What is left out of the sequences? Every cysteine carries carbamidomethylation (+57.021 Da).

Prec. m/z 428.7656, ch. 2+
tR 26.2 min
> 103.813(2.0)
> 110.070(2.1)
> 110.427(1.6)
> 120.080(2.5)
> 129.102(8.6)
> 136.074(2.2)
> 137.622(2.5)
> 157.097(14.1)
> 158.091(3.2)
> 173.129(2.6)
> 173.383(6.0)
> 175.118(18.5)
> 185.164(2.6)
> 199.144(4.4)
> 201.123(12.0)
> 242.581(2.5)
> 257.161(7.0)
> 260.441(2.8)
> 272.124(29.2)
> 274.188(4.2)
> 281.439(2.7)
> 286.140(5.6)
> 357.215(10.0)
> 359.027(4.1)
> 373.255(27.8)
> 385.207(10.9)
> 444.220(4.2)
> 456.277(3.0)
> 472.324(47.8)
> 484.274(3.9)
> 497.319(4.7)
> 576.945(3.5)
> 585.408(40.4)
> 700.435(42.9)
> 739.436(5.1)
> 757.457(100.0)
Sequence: VGDLVVVR
Chance of being right: 0.99
Modifications: none | Molecular formula: C38H69N11O11 | Theoretical neutral mass: 855.5178 Da | Mass error: -1.3 ppm | Share of listed intensity explained: 85% | Bond coverage: 7 of 7 | Residues whose order the peaks leave open: none
Fragment assignments:
175.118 → y(1)
274.188 → y(2)
373.255 → y(3)
472.324 → y(4)
585.408 → y(5)
700.435 → y(6)
757.457 → y(7)
157.097 → b(2)
272.124 → b(3)
385.207 → b(4)
484.274 → b(5)
158.091 → y(1)-NH3
257.161 → y(2)-NH3
129.102 → a(2)
357.215 → a(4)
199.144 → int VV
286.140 → int GDL

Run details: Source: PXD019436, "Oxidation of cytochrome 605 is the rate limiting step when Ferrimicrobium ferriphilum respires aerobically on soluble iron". In terms of species, the sample is from Ferrimicrobium acidiphilum DSM 19497. Sample details: strain: DSM 19497; material: cells. enzyme=trypsin. Recorded with HCD fragmentation (instrument: Orbitrap Fusion).